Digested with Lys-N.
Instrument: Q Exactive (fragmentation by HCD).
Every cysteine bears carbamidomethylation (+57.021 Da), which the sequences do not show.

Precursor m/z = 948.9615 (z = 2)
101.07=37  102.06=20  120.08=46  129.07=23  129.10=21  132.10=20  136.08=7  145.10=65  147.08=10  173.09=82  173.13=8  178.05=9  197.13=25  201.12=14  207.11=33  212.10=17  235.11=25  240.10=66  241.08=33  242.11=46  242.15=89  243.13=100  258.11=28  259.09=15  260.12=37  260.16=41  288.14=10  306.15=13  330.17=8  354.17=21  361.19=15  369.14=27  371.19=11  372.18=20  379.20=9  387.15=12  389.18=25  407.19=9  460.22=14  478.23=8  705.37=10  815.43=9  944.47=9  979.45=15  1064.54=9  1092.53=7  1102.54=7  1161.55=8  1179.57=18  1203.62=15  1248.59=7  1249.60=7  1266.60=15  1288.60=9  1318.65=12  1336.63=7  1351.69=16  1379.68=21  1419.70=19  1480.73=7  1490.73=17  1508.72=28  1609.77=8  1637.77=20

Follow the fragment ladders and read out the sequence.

The precursor appears at m/z 948.9615 with charge 2+; its neutral mass is 1895.908 Da.

Here is the y series, read from the C-terminus and starting from water plus a proton (19.018):
y1 132.10: +113.08 = L/I
y2 260.16: +128.06 = Q
y(n) 1203.62: +943.46 = an unresolved gap
y(n) 1318.65: +115.03 = D
y(n) 1419.70: +101.05 = T
y(n) 1490.73: +71.03 = A
End of the y ladder to MH+: 406.19 = an unresolved gap

b series from the N-terminal end, starting value H+ (1.007):
b2 173.09: +172.08 = a gap that may be A + T (this step gives no order)
b3 260.12: +87.03 = S
b4 407.19: +147.07 = F
b5 478.23: +71.04 = A
b(n) 979.45: +501.22 = an unresolved gap
b(n) 1092.53: +113.08 = L/I
b(n) 1179.57: +87.04 = S
b(n) 1266.60: +87.03 = S
b(n) 1379.68: +113.08 = L/I
b(n) 1508.72: +129.04 = E
b(n) 1637.77: +129.05 = E
Going from the last b ion to the whole peptide (MH+ minus water): 241.14 = a gap that may be L/I + Q (this step gives no order)

From b 979.45, y 1203.62 and the neutral mass: 285.15 = a gap that may be E + R, or V + W (this step gives no order)

Combined: {172.08}SFATD{285.15}LSSLEEQL. These steps give only the mass of each gap. Each L may be isoleucine.

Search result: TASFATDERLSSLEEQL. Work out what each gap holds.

172.08 = TA (calculated 172.085)
285.15 = ER (calculated 285.144)
The peptide's calculated mass is 1895.911 Da.

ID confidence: secure
Fragment annotation: y1 132.10; y2 260.16; y10 1203.62; y11 1318.65; y12 1419.70; y13 1490.73; b2 173.09; b3 260.12; b4 407.19; b5 478.23; b9 979.45; b10 1092.53; b11 1179.57; b12 1266.60; b13 1379.68; b14 1508.72; b15 1637.77; y2-H2O 242.15; y2-NH3 243.13; y3-H2O 371.19; y3-NH3 372.18; b3-H2O 242.11; b4-H2O 389.18; b5-H2O 460.22; b11-H2O 1161.55; b12-H2O 1248.59; a2 145.10; a4 379.20; a10 1064.54; a13 1351.69; a14 1480.73; a15 1609.77; internal LS-CO 173.13; internal LS 201.12; internal SF-CO 207.11; internal SF 235.11; internal EQ-H2O 240.10; internal EE-H2O 241.08; internal EQ 258.11; internal EE 259.09; internal ASF-H2O 288.14; internal ASF 306.15; internal SLE 330.17; internal EEQ-H2O 369.14; internal EEQ 387.15; Imm-Q 101.07; Imm-E 102.06; Imm-F 120.08; b12-H2O M+1 1249.60